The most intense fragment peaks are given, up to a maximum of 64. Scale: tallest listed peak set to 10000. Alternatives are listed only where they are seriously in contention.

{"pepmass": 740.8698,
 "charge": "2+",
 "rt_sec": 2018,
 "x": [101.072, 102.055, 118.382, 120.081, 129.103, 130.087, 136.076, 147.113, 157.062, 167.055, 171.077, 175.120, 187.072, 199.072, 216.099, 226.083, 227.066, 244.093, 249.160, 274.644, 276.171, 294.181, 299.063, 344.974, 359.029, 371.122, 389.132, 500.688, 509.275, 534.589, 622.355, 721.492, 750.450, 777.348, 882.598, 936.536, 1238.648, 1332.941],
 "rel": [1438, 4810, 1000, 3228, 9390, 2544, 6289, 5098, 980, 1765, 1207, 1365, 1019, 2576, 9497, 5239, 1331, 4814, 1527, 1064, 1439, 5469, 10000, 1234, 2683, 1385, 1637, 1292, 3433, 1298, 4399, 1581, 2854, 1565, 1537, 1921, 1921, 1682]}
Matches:
#1 NEDGESVKLSQFK | very high, 99%
Modifications: none | Formula: C63H101N17O24 | Calculated mass: 1479.7205 Da | Mass error: +3.0 ppm | Backbone bonds with an ion: 6 of 12 | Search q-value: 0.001 | From protein: thioredoxin-dependent peroxiredoxin (ygaF, A0A0B7H0Z3) | Residues: 15-27
Interpreted peaks:
ion	m/z
a2+	216.099
y1-H2O+	129.103
y2+	294.181
b2-H2O+	226.083
y1+	147.113
b2+	244.093
immonium E	102.055
y5+	622.355
y4+	509.275
immonium F	120.081
y6+	750.450
y1-NH3+	130.087
internal DGES	389.132
y2-H2O+	276.171
immonium Q	101.072
b2-NH3+	227.066
internal GE	187.072

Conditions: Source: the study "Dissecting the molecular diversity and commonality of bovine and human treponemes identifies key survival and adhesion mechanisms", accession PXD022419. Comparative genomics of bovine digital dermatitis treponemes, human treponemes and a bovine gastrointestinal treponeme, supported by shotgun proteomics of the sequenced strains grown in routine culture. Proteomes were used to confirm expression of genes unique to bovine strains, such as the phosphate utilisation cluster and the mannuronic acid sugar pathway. Sample conditions: material: cell pellet. Cleavage enzyme: trypsin. Recorded on Q Exactive.